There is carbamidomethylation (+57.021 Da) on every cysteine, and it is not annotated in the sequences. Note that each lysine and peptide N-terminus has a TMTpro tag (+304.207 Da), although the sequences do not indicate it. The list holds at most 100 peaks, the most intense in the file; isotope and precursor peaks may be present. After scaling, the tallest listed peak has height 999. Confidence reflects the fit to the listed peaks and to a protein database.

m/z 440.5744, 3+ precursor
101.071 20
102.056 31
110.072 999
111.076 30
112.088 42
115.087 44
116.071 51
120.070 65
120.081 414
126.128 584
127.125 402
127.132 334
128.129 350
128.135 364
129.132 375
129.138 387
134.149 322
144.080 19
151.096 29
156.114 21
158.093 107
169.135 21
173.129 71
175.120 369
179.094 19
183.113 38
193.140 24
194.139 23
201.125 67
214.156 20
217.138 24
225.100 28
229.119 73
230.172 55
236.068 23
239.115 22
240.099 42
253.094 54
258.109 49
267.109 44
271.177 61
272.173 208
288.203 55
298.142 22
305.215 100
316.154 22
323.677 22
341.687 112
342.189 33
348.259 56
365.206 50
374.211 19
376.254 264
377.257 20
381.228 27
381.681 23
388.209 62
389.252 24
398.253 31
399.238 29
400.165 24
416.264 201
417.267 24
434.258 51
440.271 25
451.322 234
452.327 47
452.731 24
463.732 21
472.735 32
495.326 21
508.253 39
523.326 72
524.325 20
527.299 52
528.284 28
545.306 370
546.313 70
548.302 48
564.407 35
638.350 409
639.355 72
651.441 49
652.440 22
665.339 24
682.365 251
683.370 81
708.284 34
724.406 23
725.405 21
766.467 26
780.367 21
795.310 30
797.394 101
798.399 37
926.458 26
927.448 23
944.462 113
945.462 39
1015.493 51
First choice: AFDHEQLR
Match probability: 0.50
Not ruled out: AFDHEQIR, probability 0.50
Mass alone cannot separate the I and L versions.
Observed mass: 1318.701 Da
Peaks accounted for, assuming the first: 101.071 imm Q, 102.056 imm E, 110.072 imm H, 111.076 imm H 13C, 112.088 imm R-17, 120.081 imm F, 126.128 tag reporter, 127.125 tag reporter, 127.132 tag reporter, 128.129 tag reporter, 128.135 tag reporter, 129.132 tag reporter, 129.138 tag reporter, 134.149 tag reporter, 158.093 y1-17, 175.120 y1, 225.100 internal DH-28, 239.115 internal HE-28, 240.099 internal EQ-18, 253.094 internal DH, 258.109 internal EQ, 267.109 internal HE, 271.177 y2-17, 288.203 y2, 305.215 cleaved tag, 341.687 y5^2+, 342.189 y5^2+ 13C, 348.259 a1, 376.254 b1, 377.257 b1 13C, 388.209 b4^2+, 398.253 y3-18, 399.238 y3-17, 400.165 internal FDH, 416.264 y3, 417.267 y3 13C, 452.731 b5^2+, 463.732 y7-18^2+, 472.735 y7^2+, 495.326 a2, 508.253 internal HEQL, 523.326 b2, 524.325 b2 13C, 527.299 y4-18, 528.284 y4-17, 545.306 y4, 546.313 y4 13C, 638.350 b3, 639.355 b3 13C, 665.339 y5-17, 682.365 y5, 683.370 y5 13C, 780.367 y6-17, 797.394 y6, 798.399 y6 13C, 926.458 y7-18, 944.462 y7, 945.462 y7 13C, 1015.493 b6-17

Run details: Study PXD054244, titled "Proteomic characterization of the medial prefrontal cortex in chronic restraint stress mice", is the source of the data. Sample origin: Mus musculus. The sample: material: medial prefrontal cortex. Digestion: trypsin. Acquired on Orbitrap Fusion Lumos.